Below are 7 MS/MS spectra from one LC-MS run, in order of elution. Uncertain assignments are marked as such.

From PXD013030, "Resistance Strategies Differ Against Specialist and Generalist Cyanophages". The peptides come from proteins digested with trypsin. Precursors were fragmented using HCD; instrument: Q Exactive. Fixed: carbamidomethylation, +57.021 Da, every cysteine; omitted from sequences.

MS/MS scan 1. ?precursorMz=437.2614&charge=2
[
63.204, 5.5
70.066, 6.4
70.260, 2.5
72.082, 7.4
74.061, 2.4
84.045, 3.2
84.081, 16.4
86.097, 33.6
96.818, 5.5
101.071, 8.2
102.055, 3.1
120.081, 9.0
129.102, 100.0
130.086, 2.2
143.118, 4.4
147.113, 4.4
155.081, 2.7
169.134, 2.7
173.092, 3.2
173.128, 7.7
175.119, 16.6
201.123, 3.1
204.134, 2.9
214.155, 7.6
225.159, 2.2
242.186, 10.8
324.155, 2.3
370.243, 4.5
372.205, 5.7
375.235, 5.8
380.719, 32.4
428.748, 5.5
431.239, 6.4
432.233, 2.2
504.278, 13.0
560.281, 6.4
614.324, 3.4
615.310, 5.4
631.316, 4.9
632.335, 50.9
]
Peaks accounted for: 175.12 (y1), 375.24 (y3), 504.28 (y4), 632.34 (y5), 380.72 (y6^2), 242.19 (b2), 370.24 (b3), 614.32 (y5-H2O), 615.31 (y5-NH3), 372.21 (y6-NH3^2), 225.16 (b2-NH3), 428.75 (parent-NH3^2), 173.13 (internal SL-CO), 201.12 (internal SL), 84.05 (Imm-E-H2O), 84.08 (Imm-K-NH3), 86.10 (Imm-L/I), 101.07 (Imm-Q), 102.06 (Imm-E)
First choice: LKQESLR [99%]
PTMs: none
Cleavages seen: 5 of 6
Measured neutral mass: 872.508 Da
Order taken from the database: S5-L6

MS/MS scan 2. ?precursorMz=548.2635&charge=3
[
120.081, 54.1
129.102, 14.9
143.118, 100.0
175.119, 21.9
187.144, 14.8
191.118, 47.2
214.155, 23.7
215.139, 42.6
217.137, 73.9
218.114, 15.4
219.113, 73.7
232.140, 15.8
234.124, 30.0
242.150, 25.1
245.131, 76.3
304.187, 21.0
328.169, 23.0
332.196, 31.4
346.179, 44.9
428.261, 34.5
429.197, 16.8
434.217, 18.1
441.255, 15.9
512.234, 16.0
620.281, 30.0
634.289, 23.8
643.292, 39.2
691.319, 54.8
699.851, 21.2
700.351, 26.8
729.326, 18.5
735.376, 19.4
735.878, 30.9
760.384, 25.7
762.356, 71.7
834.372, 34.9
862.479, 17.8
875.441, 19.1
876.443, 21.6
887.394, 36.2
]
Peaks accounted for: 175.12 (y1), 729.33 (y7), 887.39 (y9), 643.29 (y13^2), 429.20 (y13^3), 245.13 (b2), 634.29 (y13-H2O^2), 691.32 (y14-NH3^2), 217.14 (a2)
First choice: MLLPDSVGTGGDSHTR [90%]
PTMs: none
Cleavages seen: 5 of 15
Measured neutral mass: 1641.769 Da
Order taken from the database: M1-L2, P4-V7, G8-T9, G10-T15
Further peaks fit a co-eluting peptide: AFIAAADVCR/2 at m/z 547.28, with 219.11 (b2), 332.20 (b3), 434.22 (y3), 620.28 (y5), 762.36 (y7), 875.44 (y8)

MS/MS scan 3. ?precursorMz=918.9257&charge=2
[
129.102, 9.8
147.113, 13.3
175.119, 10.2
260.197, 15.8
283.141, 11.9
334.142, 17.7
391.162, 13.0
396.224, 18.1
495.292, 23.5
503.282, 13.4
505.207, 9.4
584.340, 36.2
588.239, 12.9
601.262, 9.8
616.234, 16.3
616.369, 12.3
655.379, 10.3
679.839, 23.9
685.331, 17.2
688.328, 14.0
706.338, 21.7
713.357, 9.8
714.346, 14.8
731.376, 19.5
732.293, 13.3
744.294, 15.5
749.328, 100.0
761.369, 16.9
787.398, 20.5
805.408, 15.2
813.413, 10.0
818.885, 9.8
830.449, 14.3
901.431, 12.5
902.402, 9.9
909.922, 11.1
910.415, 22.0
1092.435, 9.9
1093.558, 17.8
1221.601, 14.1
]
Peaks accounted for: 147.11 (y1), 260.20 (y2), 503.28 (y4), 616.37 (y5), 1093.56 (y9), 1221.60 (y10), 679.84 (y11^2), 761.37 (y12^2), 818.89 (y13^2), 616.23 (b5), 744.29 (b6), 1092.44 (b9), 129.10 (y1-H2O), 588.24 (a5), 909.92 (parent-H2O^2), 910.42 (parent-NH3^2)
First choice: AEDYHQNYAELNELK [99%]
PTMs: none
Cleavages seen: 10 of 14
Measured neutral mass: 1835.837 Da
Order taken from the database: A1-E2, N7-A9, N12-E13

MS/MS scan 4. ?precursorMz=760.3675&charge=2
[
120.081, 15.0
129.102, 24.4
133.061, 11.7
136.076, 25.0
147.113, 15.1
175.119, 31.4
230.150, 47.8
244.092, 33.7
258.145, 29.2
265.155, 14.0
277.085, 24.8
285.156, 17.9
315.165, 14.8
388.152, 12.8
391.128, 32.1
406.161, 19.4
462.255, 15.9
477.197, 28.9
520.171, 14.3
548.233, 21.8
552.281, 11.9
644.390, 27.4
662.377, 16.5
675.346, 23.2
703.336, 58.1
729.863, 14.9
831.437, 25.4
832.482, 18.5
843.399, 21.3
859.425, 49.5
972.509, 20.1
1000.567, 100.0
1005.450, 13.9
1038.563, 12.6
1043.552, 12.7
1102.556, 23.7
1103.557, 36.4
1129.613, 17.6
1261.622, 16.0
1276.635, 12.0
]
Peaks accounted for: 147.11 (y1), 462.26 (y4), 662.38 (y6), 832.48 (y8), 1000.57 (y10), 1129.61 (y11), 1276.64 (y12), 244.09 (b2), 391.13 (b3), 520.17 (b4), 129.10 (y1-H2O)
First choice: DQM[Oxidation]EPAGLTVSDLK [99%]
PTMs: oxidation on M3
Cleavages seen: 7 of 13
Measured neutral mass: 1518.720 Da
Order taken from the database: D1-Q2, P5-A6, G7-L8, T9-V10, S11-L13

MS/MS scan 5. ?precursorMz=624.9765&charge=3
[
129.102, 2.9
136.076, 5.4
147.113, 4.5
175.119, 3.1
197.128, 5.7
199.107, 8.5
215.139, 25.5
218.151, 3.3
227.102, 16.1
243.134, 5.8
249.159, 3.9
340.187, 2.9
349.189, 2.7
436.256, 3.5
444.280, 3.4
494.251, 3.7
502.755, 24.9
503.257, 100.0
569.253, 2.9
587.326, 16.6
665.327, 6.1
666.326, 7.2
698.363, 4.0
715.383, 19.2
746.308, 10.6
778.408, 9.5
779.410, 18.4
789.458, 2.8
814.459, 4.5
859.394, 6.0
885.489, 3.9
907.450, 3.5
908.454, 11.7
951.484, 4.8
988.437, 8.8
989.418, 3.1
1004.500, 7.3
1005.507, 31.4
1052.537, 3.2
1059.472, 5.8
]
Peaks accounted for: 147.11 (y1), 951.48 (y8), 1052.54 (y9), 129.10 (y1-H2O), 249.16 (a2), 136.08 (Imm-Y)
First choice: IYGTAWETPEQLAEHK [60%]
Measured neutral mass: 1871.908 Da
Further peaks fit a co-eluting peptide: ELPELNDAFAK/2 at m/z 623.82, with 218.15 (y2), 243.13 (b2), 340.19 (b3), 436.26 (y4), 665.33 (y6), 778.41 (y7), 907.45 (y8), 1004.50 (y9)

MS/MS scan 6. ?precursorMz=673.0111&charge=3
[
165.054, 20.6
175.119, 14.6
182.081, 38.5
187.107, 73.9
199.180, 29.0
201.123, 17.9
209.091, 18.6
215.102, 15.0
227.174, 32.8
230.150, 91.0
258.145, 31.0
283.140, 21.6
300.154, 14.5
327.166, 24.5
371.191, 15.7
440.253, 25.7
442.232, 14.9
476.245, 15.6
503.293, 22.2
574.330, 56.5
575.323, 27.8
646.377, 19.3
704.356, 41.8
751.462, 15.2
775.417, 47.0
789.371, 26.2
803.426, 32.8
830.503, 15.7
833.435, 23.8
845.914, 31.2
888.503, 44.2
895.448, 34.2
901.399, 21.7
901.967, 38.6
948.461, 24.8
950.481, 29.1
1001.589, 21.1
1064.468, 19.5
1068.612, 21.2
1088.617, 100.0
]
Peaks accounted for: 830.50 (y8), 646.38 (y12^2), 901.97 (y17^2), 215.10 (b2), 187.11 (a2)
First choice: DVGSETHAYVQSAELAVLK [60%]
Measured neutral mass: 2016.011 Da
Further peaks fit a co-eluting peptide: LEQSEPSLNAFVEVTAER/3 at m/z 673.67, with 175.12 (y1), 371.19 (b3), 476.25 (y4), 704.36 (y6), 803.43 (y7)

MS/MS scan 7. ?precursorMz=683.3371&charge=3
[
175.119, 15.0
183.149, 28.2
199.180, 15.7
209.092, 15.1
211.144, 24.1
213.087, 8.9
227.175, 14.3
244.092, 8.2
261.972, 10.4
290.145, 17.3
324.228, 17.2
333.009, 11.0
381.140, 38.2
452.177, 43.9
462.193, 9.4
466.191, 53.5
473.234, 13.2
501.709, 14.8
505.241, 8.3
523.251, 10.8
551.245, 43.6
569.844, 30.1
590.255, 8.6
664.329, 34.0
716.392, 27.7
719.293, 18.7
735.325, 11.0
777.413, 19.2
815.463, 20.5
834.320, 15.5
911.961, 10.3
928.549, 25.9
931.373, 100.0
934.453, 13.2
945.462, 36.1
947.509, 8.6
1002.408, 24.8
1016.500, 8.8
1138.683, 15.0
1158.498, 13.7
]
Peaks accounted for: 175.12 (y1), 290.15 (y2), 462.19 (y4), 590.26 (y5), 719.29 (y6), 834.32 (y7), 931.37 (y8), 466.19 (y8^2), 1002.41 (y9), 501.71 (y9^2), 1158.50 (y11), 209.09 (b2), 381.14 (b4), 452.18 (b5), 551.25 (b6), 664.33 (b7), 777.41 (b8), 947.51 (b10), 523.25 (a6), 199.18 (internal LL-CO), 213.09 (internal PD), 227.18 (internal LL), 244.09 (internal GDA)
First choice: [Gln->pyro-Glu]-QPGDAVLLLGVAPDEQGDDR [99%]
PTMs: cyclisation to pyroglutamate on the N-terminus
Cleavages seen: 16 of 19
Measured neutral mass: 2046.989 Da
Order taken from the database: Q1-P2, G3-D4, G17-D18